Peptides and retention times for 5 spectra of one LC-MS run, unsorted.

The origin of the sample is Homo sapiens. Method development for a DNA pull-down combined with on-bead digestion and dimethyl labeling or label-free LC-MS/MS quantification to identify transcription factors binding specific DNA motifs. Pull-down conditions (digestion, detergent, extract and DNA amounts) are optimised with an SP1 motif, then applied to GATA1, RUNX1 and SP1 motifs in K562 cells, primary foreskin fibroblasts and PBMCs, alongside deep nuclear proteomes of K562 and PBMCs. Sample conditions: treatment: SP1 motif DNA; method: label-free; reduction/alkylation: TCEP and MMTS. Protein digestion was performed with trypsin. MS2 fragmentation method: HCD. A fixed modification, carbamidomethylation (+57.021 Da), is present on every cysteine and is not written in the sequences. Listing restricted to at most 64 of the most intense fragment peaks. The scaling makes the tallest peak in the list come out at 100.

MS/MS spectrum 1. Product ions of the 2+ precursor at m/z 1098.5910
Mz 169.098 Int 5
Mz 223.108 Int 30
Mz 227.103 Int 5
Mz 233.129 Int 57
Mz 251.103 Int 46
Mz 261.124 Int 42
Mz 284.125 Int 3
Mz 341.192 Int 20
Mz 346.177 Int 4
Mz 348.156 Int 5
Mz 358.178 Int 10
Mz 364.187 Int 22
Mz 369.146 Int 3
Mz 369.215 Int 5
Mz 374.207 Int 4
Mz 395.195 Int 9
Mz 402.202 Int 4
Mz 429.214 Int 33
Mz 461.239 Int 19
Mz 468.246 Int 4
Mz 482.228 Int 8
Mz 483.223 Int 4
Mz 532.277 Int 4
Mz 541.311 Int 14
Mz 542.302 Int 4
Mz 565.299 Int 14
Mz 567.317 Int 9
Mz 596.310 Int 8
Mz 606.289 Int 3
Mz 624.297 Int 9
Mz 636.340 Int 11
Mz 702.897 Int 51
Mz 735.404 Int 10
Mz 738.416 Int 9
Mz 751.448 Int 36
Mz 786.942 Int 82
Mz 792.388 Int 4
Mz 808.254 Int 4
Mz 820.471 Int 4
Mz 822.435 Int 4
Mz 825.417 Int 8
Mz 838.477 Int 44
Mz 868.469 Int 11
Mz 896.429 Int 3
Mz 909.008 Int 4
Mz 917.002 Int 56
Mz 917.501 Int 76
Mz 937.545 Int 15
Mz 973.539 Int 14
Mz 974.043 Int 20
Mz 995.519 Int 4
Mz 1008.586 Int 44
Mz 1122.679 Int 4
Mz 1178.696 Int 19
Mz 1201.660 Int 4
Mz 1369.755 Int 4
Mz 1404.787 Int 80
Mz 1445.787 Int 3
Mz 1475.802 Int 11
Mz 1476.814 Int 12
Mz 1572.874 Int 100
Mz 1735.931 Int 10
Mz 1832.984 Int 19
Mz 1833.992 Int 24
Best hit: SYLPYPAPEGIAVSPLSLHGK [99%]
Annotation:
Mz 169.098 Int 5 int(PA)
Mz 223.108 Int 30 a2
Mz 227.103 Int 5 int(PE)
Mz 233.129 Int 57 int(PY-CO)
Mz 251.103 Int 46 b2
Mz 261.124 Int 42 int(PY)
Mz 284.125 Int 3 int(PEG)
Mz 341.192 Int 20 y3
Mz 346.177 Int 4 b3-H2O
Mz 348.156 Int 5 n/a
Mz 358.178 Int 10 int(PYP)
Mz 364.187 Int 22 b3
Mz 369.146 Int 3 n/a
Mz 369.215 Int 5 n/a
Mz 374.207 Int 4 int(YLP)
Mz 395.195 Int 9 int(PAPE)
Mz 402.202 Int 4 n/a
Mz 429.214 Int 33 int(PYPA)
Mz 461.239 Int 19 b4
Mz 468.246 Int 4 int(PEGIA)
Mz 482.228 Int 8 n/a
Mz 483.223 Int 4 n/a
Mz 532.277 Int 4 n/a
Mz 541.311 Int 14 y5
Mz 542.302 Int 4 n/a
Mz 565.299 Int 14 int(PAPEGI)
Mz 567.317 Int 9 int(PEGIAV)
Mz 596.310 Int 8 a5
Mz 606.289 Int 3 b5-H2O
Mz 624.297 Int 9 b5
Mz 636.340 Int 11 n/a
Mz 702.897 Int 51 y14++
Mz 735.404 Int 10 n/a
Mz 738.416 Int 9 y15++
Mz 751.448 Int 36 y7
Mz 786.942 Int 82 y16++
Mz 792.388 Int 4 b7
Mz 808.254 Int 4 n/a
Mz 820.471 Int 4 y8-H2O
Mz 822.435 Int 4 n/a
Mz 825.417 Int 8 n/a
Mz 838.477 Int 44 y8
Mz 868.469 Int 11 y17++
Mz 896.429 Int 3 n/a
Mz 909.008 Int 4 n/a
Mz 917.002 Int 56 y18++
Mz 917.501 Int 76 y18++ isotope
Mz 937.545 Int 15 y9
Mz 973.539 Int 14 y19++
Mz 974.043 Int 20 y19++ isotope
Mz 995.519 Int 4 n/a
Mz 1008.586 Int 44 y10
Mz 1122.679 Int 4 n/a
Mz 1178.696 Int 19 y12
Mz 1201.660 Int 4 n/a
Mz 1369.755 Int 4 n/a
Mz 1404.787 Int 80 y14
Mz 1445.787 Int 3 n/a
Mz 1475.802 Int 11 y15
Mz 1476.814 Int 12 y15 isotope
Mz 1572.874 Int 100 y16
Mz 1735.931 Int 10 y17
Mz 1832.984 Int 19 y18
Mz 1833.992 Int 24 y18 isotope
RT: 98.0 min

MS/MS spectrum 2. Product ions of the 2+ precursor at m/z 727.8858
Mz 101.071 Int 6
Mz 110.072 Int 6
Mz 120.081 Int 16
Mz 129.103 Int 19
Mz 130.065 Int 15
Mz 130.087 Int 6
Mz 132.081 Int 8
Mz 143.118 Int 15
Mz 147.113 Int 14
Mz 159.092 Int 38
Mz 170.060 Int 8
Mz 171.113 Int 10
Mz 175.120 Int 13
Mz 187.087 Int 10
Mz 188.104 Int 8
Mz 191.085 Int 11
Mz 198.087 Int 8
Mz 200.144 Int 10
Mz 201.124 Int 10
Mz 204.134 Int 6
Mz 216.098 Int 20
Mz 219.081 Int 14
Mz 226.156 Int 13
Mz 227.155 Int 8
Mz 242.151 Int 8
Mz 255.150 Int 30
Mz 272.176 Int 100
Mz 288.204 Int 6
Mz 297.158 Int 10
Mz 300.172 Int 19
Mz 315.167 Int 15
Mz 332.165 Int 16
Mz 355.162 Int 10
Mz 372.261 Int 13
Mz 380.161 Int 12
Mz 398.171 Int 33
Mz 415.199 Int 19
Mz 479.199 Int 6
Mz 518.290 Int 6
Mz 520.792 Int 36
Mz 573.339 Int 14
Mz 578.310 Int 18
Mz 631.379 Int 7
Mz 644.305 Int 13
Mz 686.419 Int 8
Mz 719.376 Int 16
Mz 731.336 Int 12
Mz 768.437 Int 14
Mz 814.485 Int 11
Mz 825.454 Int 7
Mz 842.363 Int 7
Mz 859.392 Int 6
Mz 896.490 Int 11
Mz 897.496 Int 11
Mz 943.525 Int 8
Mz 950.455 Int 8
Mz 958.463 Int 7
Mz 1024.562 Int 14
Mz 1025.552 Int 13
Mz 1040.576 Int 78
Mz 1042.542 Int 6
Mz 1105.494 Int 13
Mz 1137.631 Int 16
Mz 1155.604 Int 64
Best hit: WIDPEQLSNPKK [99%]
Annotation:
Mz 101.071 Int 6 imm. Q
Mz 110.072 Int 6 n/a
Mz 120.081 Int 16 n/a
Mz 129.103 Int 19 y1-H2O
Mz 130.065 Int 15 n/a
Mz 130.087 Int 6 y1-NH3
Mz 132.081 Int 8 n/a
Mz 143.118 Int 15 n/a
Mz 147.113 Int 14 y1
Mz 159.092 Int 38 imm. W
Mz 170.060 Int 8 n/a
Mz 171.113 Int 10 n/a
Mz 175.120 Int 13 n/a
Mz 187.087 Int 10 n/a
Mz 188.104 Int 8 n/a
Mz 191.085 Int 11 n/a
Mz 198.087 Int 8 n/a
Mz 200.144 Int 10 n/a
Mz 201.124 Int 10 int(LS)
Mz 204.134 Int 6 n/a
Mz 216.098 Int 20 n/a
Mz 219.081 Int 14 n/a
Mz 226.156 Int 13 int(PK)
Mz 227.155 Int 8 n/a
Mz 242.151 Int 8 int(QL)
Mz 255.150 Int 30 n/a
Mz 272.176 Int 100 a2
Mz 288.204 Int 6 n/a
Mz 297.158 Int 10 int(LSN-H2O)
Mz 300.172 Int 19 b2
Mz 315.167 Int 15 int(LSN)
Mz 332.165 Int 16 n/a
Mz 355.162 Int 10 int(PEQ)
Mz 372.261 Int 13 y3
Mz 380.161 Int 12 n/a
Mz 398.171 Int 33 n/a
Mz 415.199 Int 19 b3
Mz 479.199 Int 6 n/a
Mz 518.290 Int 6 n/a
Mz 520.792 Int 36 y9++
Mz 573.339 Int 14 y5
Mz 578.310 Int 18 y10++
Mz 631.379 Int 7 n/a
Mz 644.305 Int 13 n/a
Mz 686.419 Int 8 y6
Mz 719.376 Int 16 precursor-NH3++
Mz 731.336 Int 12 n/a
Mz 768.437 Int 14 n/a
Mz 814.485 Int 11 y7
Mz 825.454 Int 7 n/a
Mz 842.363 Int 7 n/a
Mz 859.392 Int 6 n/a
Mz 896.490 Int 11 n/a
Mz 897.496 Int 11 n/a
Mz 943.525 Int 8 y8
Mz 950.455 Int 8 n/a
Mz 958.463 Int 7 n/a
Mz 1024.562 Int 14 n/a
Mz 1025.552 Int 13 n/a
Mz 1040.576 Int 78 y9
Mz 1042.542 Int 6 n/a
Mz 1105.494 Int 13 n/a
Mz 1137.631 Int 16 n/a
Mz 1155.604 Int 64 y10
RT: 56.5 min

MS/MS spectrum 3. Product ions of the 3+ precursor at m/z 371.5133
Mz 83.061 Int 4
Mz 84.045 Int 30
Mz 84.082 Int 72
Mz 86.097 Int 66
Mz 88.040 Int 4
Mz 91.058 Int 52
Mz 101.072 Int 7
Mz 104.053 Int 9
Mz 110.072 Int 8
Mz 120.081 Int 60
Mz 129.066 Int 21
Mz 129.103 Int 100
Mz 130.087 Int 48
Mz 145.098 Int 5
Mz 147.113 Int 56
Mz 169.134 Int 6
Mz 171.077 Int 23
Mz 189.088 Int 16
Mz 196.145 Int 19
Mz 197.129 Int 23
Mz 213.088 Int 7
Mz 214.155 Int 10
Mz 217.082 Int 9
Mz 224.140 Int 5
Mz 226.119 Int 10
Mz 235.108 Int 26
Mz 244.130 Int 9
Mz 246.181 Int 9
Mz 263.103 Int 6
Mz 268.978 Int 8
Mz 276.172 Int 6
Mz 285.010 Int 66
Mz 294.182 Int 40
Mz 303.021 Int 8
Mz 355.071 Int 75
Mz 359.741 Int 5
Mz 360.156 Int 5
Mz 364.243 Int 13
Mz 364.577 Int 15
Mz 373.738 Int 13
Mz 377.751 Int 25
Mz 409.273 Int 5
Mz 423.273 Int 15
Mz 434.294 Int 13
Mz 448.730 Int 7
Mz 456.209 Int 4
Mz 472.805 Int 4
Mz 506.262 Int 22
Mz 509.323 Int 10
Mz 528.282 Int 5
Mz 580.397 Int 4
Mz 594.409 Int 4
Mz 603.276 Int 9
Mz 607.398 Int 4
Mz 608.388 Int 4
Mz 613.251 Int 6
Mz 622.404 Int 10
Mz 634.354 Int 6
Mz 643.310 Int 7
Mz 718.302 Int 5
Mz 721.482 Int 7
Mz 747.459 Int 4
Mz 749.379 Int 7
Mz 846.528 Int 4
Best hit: TDFDKPDFK [99%]
Annotation:
Mz 83.061 Int 4 n/a
Mz 84.045 Int 30 n/a
Mz 84.082 Int 72 imm. K-NH3
Mz 86.097 Int 66 n/a
Mz 88.040 Int 4 imm. D
Mz 91.058 Int 52 n/a
Mz 101.072 Int 7 n/a
Mz 104.053 Int 9 n/a
Mz 110.072 Int 8 n/a
Mz 120.081 Int 60 imm. F
Mz 129.066 Int 21 n/a
Mz 129.103 Int 100 y1-H2O
Mz 130.087 Int 48 y1-NH3
Mz 145.098 Int 5 n/a
Mz 147.113 Int 56 y1
Mz 169.134 Int 6 n/a
Mz 171.077 Int 23 n/a
Mz 189.088 Int 16 a2
Mz 196.145 Int 19 n/a
Mz 197.129 Int 23 n/a
Mz 213.088 Int 7 n/a
Mz 214.155 Int 10 n/a
Mz 217.082 Int 9 b2
Mz 224.140 Int 5 n/a
Mz 226.119 Int 10 n/a
Mz 235.108 Int 26 n/a
Mz 244.130 Int 9 n/a
Mz 246.181 Int 9 n/a
Mz 263.103 Int 6 n/a
Mz 268.978 Int 8 n/a
Mz 276.172 Int 6 y2-H2O
Mz 285.010 Int 66 n/a
Mz 294.182 Int 40 y2
Mz 303.021 Int 8 n/a
Mz 355.071 Int 75 n/a
Mz 359.741 Int 5 n/a
Mz 360.156 Int 5 int(PDF)
Mz 364.243 Int 13 n/a
Mz 364.577 Int 15 n/a
Mz 373.738 Int 13 n/a
Mz 377.751 Int 25 n/a
Mz 409.273 Int 5 n/a
Mz 423.273 Int 15 n/a
Mz 434.294 Int 13 n/a
Mz 448.730 Int 7 y7++
Mz 456.209 Int 4 int(DKPD)
Mz 472.805 Int 4 n/a
Mz 506.262 Int 22 y4
Mz 509.323 Int 10 n/a
Mz 528.282 Int 5 n/a
Mz 580.397 Int 4 n/a
Mz 594.409 Int 4 n/a
Mz 603.276 Int 9 n/a
Mz 607.398 Int 4 n/a
Mz 608.388 Int 4 n/a
Mz 613.251 Int 6 n/a
Mz 622.404 Int 10 n/a
Mz 634.354 Int 6 y5
Mz 643.310 Int 7 n/a
Mz 718.302 Int 5 n/a
Mz 721.482 Int 7 n/a
Mz 747.459 Int 4 n/a
Mz 749.379 Int 7 y6
Mz 846.528 Int 4 n/a
RT: 38.7 min

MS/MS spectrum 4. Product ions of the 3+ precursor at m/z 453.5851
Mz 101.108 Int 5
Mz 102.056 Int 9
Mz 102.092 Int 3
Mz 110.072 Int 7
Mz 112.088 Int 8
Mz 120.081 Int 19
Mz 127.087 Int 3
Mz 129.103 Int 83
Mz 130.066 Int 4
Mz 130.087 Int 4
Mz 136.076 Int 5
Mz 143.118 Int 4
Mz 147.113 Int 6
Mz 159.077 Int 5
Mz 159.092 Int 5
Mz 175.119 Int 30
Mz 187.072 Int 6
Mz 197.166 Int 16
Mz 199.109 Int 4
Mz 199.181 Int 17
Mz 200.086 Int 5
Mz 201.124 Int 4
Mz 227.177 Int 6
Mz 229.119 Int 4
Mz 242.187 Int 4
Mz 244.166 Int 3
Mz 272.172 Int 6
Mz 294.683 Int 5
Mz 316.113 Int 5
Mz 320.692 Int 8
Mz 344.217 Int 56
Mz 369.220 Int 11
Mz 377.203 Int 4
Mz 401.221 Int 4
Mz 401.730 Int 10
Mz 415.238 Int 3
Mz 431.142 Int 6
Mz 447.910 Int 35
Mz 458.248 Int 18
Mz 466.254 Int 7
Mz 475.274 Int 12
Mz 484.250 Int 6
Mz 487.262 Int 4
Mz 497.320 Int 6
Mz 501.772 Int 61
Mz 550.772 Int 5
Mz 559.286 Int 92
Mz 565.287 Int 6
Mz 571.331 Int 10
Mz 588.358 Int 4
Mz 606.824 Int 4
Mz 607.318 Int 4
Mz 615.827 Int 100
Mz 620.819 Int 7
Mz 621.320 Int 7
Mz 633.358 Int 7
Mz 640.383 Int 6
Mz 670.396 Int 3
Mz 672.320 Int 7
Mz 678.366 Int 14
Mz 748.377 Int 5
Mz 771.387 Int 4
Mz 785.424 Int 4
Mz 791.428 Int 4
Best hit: KLDAEDVIGSRR [99%]
Annotation:
Mz 101.108 Int 5 a1
Mz 102.056 Int 9 imm. E
Mz 102.092 Int 3 n/a
Mz 110.072 Int 7 n/a
Mz 112.088 Int 8 imm. R-NH3
Mz 120.081 Int 19 n/a
Mz 127.087 Int 3 n/a
Mz 129.103 Int 83 n/a
Mz 130.066 Int 4 n/a
Mz 130.087 Int 4 n/a
Mz 136.076 Int 5 n/a
Mz 143.118 Int 4 n/a
Mz 147.113 Int 6 n/a
Mz 159.077 Int 5 int(DA-CO)
Mz 159.092 Int 5 n/a
Mz 175.119 Int 30 y1
Mz 187.072 Int 6 int(DA)
Mz 197.166 Int 16 n/a
Mz 199.109 Int 4 n/a
Mz 199.181 Int 17 n/a
Mz 200.086 Int 5 n/a
Mz 201.124 Int 4 int(LD-CO)
Mz 227.177 Int 6 n/a
Mz 229.119 Int 4 int(LD)
Mz 242.187 Int 4 b2
Mz 244.166 Int 3 n/a
Mz 272.172 Int 6 n/a
Mz 294.683 Int 5 y5++
Mz 316.113 Int 5 int(DAE)
Mz 320.692 Int 8 n/a
Mz 344.217 Int 56 y6++
Mz 369.220 Int 11 n/a
Mz 377.203 Int 4 n/a
Mz 401.221 Int 4 n/a
Mz 401.730 Int 10 y7++
Mz 415.238 Int 3 n/a
Mz 431.142 Int 6 int(DAED)
Mz 447.910 Int 35 precursor-NH3+++
Mz 458.248 Int 18 y4-NH3
Mz 466.254 Int 7 y8++
Mz 475.274 Int 12 y4
Mz 484.250 Int 6 n/a
Mz 487.262 Int 4 n/a
Mz 497.320 Int 6 n/a
Mz 501.772 Int 61 y9++
Mz 550.772 Int 5 y10-NH3++
Mz 559.286 Int 92 y10++
Mz 565.287 Int 6 n/a
Mz 571.331 Int 10 y5-NH3
Mz 588.358 Int 4 y5
Mz 606.824 Int 4 y11-H2O++
Mz 607.318 Int 4 y11-NH3++
Mz 615.827 Int 100 y11++
Mz 620.819 Int 7 n/a
Mz 621.320 Int 7 n/a
Mz 633.358 Int 7 n/a
Mz 640.383 Int 6 n/a
Mz 670.396 Int 3 y6-NH3
Mz 672.320 Int 7 b6
Mz 678.366 Int 14 n/a
Mz 748.377 Int 5 n/a
Mz 771.387 Int 4 b7
Mz 785.424 Int 4 y7-NH3
Mz 791.428 Int 4 n/a
RT: 38.7 min

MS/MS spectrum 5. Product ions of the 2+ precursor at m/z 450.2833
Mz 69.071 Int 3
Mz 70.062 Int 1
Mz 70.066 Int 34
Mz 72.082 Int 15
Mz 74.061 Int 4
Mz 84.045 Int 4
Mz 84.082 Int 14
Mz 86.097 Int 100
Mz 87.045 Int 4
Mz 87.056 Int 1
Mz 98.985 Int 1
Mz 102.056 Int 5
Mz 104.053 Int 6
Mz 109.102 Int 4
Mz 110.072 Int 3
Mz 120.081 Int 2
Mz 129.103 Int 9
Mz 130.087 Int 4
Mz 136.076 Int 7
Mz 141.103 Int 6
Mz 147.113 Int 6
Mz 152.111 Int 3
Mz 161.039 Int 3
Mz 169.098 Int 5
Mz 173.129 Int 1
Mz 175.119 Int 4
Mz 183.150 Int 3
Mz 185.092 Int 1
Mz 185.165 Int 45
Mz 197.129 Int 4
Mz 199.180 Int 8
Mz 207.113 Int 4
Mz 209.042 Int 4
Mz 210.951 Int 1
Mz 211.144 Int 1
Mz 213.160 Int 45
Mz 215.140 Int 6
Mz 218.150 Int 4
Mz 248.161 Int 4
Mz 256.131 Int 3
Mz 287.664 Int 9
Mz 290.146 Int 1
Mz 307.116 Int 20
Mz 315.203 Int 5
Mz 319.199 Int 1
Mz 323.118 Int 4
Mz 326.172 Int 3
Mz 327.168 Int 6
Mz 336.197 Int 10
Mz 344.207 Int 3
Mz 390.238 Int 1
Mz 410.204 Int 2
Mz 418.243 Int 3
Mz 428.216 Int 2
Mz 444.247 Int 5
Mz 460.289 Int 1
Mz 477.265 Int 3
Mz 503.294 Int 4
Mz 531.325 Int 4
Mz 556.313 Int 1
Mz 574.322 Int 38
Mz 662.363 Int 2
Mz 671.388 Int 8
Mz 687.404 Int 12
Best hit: LVIPSAATK [99%]
Annotation:
Mz 69.071 Int 3 n/a
Mz 70.062 Int 1 n/a
Mz 70.066 Int 34 imm. P
Mz 72.082 Int 15 imm. V
Mz 74.061 Int 4 imm. T
Mz 84.045 Int 4 n/a
Mz 84.082 Int 14 imm. K-NH3
Mz 86.097 Int 100 imm. L/I
Mz 87.045 Int 4 n/a
Mz 87.056 Int 1 n/a
Mz 98.985 Int 1 n/a
Mz 102.056 Int 5 n/a
Mz 104.053 Int 6 n/a
Mz 109.102 Int 4 n/a
Mz 110.072 Int 3 n/a
Mz 120.081 Int 2 n/a
Mz 129.103 Int 9 y1-H2O
Mz 130.087 Int 4 y1-NH3
Mz 136.076 Int 7 n/a
Mz 141.103 Int 6 n/a
Mz 147.113 Int 6 y1
Mz 152.111 Int 3 n/a
Mz 161.039 Int 3 n/a
Mz 169.098 Int 5 n/a
Mz 173.129 Int 1 n/a
Mz 175.119 Int 4 n/a
Mz 183.150 Int 3 int(IP-CO)
Mz 185.092 Int 1 int(PS)
Mz 185.165 Int 45 a2
Mz 197.129 Int 4 n/a
Mz 199.180 Int 8 n/a
Mz 207.113 Int 4 n/a
Mz 209.042 Int 4 n/a
Mz 210.951 Int 1 n/a
Mz 211.144 Int 1 int(IP)
Mz 213.160 Int 45 b2
Mz 215.140 Int 6 n/a
Mz 218.150 Int 4 n/a
Mz 248.161 Int 4 y2
Mz 256.131 Int 3 int(PSA)
Mz 287.664 Int 9 y6++
Mz 290.146 Int 1 n/a
Mz 307.116 Int 20 n/a
Mz 315.203 Int 5 n/a
Mz 319.199 Int 1 y3
Mz 323.118 Int 4 n/a
Mz 326.172 Int 3 n/a
Mz 327.168 Int 6 int(PSAA)
Mz 336.197 Int 10 n/a
Mz 344.207 Int 3 y7++
Mz 390.238 Int 1 y4
Mz 410.204 Int 2 n/a
Mz 418.243 Int 3 n/a
Mz 428.216 Int 2 int(PSAAT)
Mz 444.247 Int 5 n/a
Mz 460.289 Int 1 n/a
Mz 477.265 Int 3 y5
Mz 503.294 Int 4 n/a
Mz 531.325 Int 4 n/a
Mz 556.313 Int 1 y6-H2O
Mz 574.322 Int 38 y6
Mz 662.363 Int 2 n/a
Mz 671.388 Int 8 n/a
Mz 687.404 Int 12 y7
RT: 45.9 min